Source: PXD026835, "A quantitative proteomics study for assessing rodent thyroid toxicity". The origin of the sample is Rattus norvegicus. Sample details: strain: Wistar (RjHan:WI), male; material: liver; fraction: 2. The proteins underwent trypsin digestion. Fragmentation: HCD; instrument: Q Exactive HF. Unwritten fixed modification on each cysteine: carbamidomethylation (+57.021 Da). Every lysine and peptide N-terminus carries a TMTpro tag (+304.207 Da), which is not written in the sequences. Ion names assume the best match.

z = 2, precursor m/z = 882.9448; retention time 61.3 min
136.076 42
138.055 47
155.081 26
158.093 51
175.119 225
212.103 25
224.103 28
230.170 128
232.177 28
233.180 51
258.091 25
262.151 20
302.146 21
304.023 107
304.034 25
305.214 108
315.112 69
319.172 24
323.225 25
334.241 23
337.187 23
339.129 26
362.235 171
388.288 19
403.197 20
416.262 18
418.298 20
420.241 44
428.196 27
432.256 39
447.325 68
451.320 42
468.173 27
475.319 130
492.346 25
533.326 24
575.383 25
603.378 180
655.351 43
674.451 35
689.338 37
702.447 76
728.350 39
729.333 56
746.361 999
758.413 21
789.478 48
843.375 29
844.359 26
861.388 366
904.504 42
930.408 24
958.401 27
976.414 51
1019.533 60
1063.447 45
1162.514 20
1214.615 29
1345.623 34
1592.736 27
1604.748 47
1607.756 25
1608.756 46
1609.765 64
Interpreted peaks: 155.081 -> int(GP) | 158.093 -> y1-NH3 | 175.119 -> y1 | 258.091 -> int(PC) | 262.151 -> y2 | 302.146 -> y3-NH3 | 305.214 -> whole tag | 315.112 -> int(GPC) | 319.172 -> y3 | 334.241 -> a1 | 362.235 -> b1 | 428.196 -> int(GPCL) | 432.256 -> y4 | 447.325 -> a2 | 475.319 -> b2 | 575.383 -> a3 | 603.378 -> b3 | 674.451 -> a4 | 689.338 -> y6 | 702.447 -> b4 | 728.350 -> y7-H2O | 729.333 -> y7-NH3 | 746.361 -> y7 | 789.478 -> b5 | 843.375 -> y8-H2O | 844.359 -> y8-NH3 | 861.388 -> y8 | 904.504 -> b6 | 958.401 -> y9-H2O | 976.414 -> y9 | 1019.533 -> b7 | 1063.447 -> y10 | 1162.514 -> y11
Interpretation: GIQVSN(deam)DGPCLGSR
Confidence: 0.99
Modifications: deamidation on N6
Chemical formula: C66[13C]7H122N20[15N]2O26S
Theoretical neutral mass: 1763.8797 Da
Cleavages seen: 12 of 13
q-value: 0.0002